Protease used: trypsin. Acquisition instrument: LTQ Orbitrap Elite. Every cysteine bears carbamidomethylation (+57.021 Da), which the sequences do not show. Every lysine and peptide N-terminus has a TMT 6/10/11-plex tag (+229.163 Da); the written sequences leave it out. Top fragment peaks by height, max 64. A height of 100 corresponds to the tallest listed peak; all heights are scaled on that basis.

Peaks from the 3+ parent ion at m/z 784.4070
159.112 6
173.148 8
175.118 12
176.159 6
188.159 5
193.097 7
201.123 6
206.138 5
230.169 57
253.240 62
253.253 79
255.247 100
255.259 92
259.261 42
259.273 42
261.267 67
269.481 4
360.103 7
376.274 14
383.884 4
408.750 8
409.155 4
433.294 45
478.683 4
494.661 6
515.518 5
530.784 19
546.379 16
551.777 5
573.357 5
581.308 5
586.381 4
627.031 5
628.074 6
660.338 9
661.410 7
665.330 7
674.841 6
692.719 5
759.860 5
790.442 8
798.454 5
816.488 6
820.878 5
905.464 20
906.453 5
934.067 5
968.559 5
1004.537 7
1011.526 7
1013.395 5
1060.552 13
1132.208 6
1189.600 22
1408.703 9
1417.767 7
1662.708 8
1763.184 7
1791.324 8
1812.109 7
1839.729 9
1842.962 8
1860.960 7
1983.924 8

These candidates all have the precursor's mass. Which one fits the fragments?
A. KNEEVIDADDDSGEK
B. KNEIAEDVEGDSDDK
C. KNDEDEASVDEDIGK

Choice C (KNDEDEASVDEDIGK).

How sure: 99%
Ions assigned:
whole tag 230.169
y1 376.274
b3^2 408.750
y2 433.294
b5^2 530.784
y3 546.379
y4 661.410
b8-18^2 665.330
y12-17^2 759.860
y5 790.442
b3 816.488
y6 905.464
y7 1004.537
b5 1060.552
b6 1189.600